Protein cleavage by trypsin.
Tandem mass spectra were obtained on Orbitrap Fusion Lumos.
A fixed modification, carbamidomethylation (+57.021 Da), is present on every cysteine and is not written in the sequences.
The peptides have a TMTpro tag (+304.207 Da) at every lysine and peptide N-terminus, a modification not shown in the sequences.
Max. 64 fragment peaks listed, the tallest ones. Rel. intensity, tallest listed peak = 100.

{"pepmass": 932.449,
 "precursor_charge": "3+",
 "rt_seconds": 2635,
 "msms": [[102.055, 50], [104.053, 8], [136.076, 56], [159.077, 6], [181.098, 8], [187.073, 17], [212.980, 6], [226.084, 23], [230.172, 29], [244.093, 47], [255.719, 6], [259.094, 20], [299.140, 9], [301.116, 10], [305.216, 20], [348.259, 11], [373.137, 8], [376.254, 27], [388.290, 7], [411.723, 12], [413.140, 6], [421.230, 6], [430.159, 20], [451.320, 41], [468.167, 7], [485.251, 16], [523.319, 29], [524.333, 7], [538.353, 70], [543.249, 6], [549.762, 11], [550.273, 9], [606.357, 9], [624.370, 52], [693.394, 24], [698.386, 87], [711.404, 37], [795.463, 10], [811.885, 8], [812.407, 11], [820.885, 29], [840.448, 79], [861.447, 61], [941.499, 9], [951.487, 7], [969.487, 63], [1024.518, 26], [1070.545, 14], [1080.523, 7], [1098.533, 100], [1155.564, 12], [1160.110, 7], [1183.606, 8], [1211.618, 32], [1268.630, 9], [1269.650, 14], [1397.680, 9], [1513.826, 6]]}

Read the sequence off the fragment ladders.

The 3+ precursor ion, m/z 932.449, has neutral mass 2794.325 Da.

The y series goes from the C-terminus, and its starting value is water plus a proton (19.018):
y1 451.320: +432.302 = K(+304.21)
y2 538.353: +87.033 = S
y3 698.386: +160.033 = C(+57.02)
y4 861.447: +163.061 = Y
y5 1024.518: +163.071 = Y
y6 1155.564: +131.046 = M
Mass difference, last y ion to MH+: 1639.77 = a gap that this step does not resolve

For the b series, read from the N-terminus and start from a proton (1.007):
b1 376.254: +375.247 = A with the terminal +304.21
b2 523.319: +147.065 = F
b3 624.370: +101.051 = T
b4 711.404: +87.034 = S
b5 840.448: +129.044 = E
b6 969.487: +129.039 = E
b7 1098.533: +129.046 = E
b8 1211.618: +113.085 = L/I
b9 1268.630: +57.012 = G
b10 1397.680: +129.050 = E

Given the precursor mass, the b ion at 1397.680 and the y ion at 1155.564 break bonds that are 243.10 apart: a gap (could be D + Q, or E + N, or G + W, in either order)

Together the steps give AFTSEEELGE[243.10 Da]MYYCSK, with each open stretch written as its mass. I and L are not distinguished.

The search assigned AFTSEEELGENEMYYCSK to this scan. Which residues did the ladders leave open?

Gap 243.10 -> NE (243.086)
The whole peptide comes to 2794.296 Da, against 2794.325 measured.

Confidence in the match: highly likely
Assigned peaks:
102.055 imm E
104.053 imm M
136.076 imm Y
159.077 int. GE-28
187.073 int. GE
226.084 int. EN-18
244.093 int. EN
259.094 int. EE
301.116 int. GEN
305.216 cleaved tag
348.259 a_1
373.137 int. ENE
376.254 b_1
430.159 int. GENE
451.320 y_1
523.319 b_2
538.353 y_2
606.357 b_3-18
624.370 b_3
693.394 b_4-18
698.386 y_3
711.404 b_4
840.448 b_5
861.447 y_4
941.499 a_6
951.487 b_6-18
969.487 b_6
1024.518 y_5
1080.523 b_7-18
1098.533 b_7
1155.564 y_6
1211.618 b_8
1268.630 b_9
1397.680 b_10